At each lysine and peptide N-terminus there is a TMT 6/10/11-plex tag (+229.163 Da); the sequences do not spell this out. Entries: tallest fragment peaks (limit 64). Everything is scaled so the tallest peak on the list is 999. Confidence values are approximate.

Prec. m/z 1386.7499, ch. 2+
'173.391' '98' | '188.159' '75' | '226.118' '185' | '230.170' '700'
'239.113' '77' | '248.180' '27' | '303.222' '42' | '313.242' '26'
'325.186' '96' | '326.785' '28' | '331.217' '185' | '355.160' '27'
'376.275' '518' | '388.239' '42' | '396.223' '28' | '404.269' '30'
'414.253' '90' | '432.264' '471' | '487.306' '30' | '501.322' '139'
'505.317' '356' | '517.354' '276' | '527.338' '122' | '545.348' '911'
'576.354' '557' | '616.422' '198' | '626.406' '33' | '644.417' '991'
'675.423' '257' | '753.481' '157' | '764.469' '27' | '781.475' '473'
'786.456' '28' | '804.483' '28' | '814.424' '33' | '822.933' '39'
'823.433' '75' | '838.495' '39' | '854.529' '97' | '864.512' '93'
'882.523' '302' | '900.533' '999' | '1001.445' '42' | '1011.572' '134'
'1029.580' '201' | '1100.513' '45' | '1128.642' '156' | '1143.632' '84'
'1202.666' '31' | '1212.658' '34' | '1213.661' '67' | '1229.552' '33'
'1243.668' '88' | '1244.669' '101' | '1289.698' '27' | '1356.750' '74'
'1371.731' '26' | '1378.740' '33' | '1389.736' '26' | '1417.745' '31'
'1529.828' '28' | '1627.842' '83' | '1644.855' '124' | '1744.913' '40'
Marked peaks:
376.275	y1
505.317	y2
576.354	y3
675.423	y4
900.533	y6
1128.642	y8
1243.668	y9
1356.750	y10
331.217	b1
432.264	b2
545.348	b3
644.417	b4
781.475	b5
882.523	b6
1143.632	b8
1529.828	b11
1644.855	b12
822.933	b12++
487.306	y2-H2O
786.456	y5-NH3
414.253	b2-H2O
527.338	b3-H2O
626.406	b4-H2O
864.512	b6-H2O
1011.572	b7-H2O
1212.658	b9-H2O
1627.842	b12-NH3
814.424	b12-NH3++
303.222	a1
404.269	a2
517.354	a3
616.422	a4
753.481	a5
854.529	a6
226.118	int. PQ
239.113	int. HT
325.186	int. PQV
355.160	int. EPQ
396.223	int. PQVA
230.170	cleaved tag
823.433	b12++ isotope
1244.669	y9 isotope
Proposed peptide: TTLVHTFNSWLDVEPQVAEK (confidence 0.99)
PTMs: only the fixed ones
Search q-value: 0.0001
Measured neutral mass: 2771.485 Da
Residues the ladder does not order: F7-N8, S9-W10, V13-E14, P15-Q16

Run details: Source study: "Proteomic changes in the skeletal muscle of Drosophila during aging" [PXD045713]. Sample organism: Drosophila melanogaster. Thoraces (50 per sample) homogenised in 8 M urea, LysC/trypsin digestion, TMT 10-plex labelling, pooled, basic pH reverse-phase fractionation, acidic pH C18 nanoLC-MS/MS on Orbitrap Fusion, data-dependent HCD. The sample: run type: fraction series; strain: w1118; material: thorax (skeletal muscle), male; mixed conditions: age 1 week and 8 weeks; fraction: 6. Proteins were proteolysed with trypsin. Spectra from Orbitrap Fusion, fragmentation method HCD.